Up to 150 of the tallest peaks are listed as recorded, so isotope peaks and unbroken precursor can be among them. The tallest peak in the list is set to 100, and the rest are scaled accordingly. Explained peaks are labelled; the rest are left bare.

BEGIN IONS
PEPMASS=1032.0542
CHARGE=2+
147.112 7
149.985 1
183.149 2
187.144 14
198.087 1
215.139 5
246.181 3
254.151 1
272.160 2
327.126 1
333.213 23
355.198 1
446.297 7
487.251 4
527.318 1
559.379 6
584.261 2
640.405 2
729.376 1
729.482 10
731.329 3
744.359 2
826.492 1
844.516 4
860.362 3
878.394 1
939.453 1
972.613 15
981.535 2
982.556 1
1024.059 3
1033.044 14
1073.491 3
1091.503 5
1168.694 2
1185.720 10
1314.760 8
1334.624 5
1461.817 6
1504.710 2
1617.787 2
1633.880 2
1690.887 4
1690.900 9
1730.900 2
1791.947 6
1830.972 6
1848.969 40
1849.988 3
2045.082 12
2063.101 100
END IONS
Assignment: unidentified
Precursor neutral mass: 2062.094 Da

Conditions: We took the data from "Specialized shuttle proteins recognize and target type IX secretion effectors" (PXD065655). This one is from Flavobacterium johnsoniae. The sample: strain: CJ1827 (streptomycin-resistant derivative of ATCC 17061); material: cell lysate; medium: Casitone Yeast Extract (CYE); extract: anti-GFP co-immunoprecipitation after DSSO cross-linking. Protease used: trypsin. The experiment used Q Exactive Plus as its mass spectrometer. The peak lists were processed by MaxQuant, which moves fragments of known charge to their 1+ m/z.